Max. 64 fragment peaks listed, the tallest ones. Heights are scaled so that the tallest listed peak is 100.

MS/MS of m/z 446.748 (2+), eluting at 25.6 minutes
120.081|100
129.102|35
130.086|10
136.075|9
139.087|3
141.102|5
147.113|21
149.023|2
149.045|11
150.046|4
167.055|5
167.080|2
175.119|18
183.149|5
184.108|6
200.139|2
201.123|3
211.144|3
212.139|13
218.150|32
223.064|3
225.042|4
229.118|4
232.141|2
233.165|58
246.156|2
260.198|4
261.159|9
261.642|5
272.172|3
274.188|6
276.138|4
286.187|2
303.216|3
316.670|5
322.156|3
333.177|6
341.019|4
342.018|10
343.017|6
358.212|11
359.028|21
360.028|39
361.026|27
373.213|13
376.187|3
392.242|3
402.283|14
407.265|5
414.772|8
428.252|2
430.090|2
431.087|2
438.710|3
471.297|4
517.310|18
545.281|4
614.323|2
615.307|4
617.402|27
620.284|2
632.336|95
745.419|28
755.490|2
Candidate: IFN(+0.98)DKVR, 60%; else FIN(+0.98)DKVR, 20%
Neutral mass: 891.481 Da
Assignments under the best match:
120.081: immonium F
175.119: y1
233.165: a2
261.159: b2
274.188: y2
316.670: y5^2+
376.187: b3
402.283: y3
517.310: y4
614.323: y5-18
615.307: y5-17
632.336: y5

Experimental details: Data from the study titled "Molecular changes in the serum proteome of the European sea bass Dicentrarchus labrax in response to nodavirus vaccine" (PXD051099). The sample analysed here came from Dicentrarchus labrax. The study characterises the serum proteome of European sea bass by shotgun proteomics and compares serum from fish vaccinated against red-spotted grouper nervous necrosis nodavirus (RGNNV) with serum from unvaccinated fish. Recorded for this sample: material: blood serum. Cleaved with trypsin. Mass spectrometer: Orbitrap Exploris 480.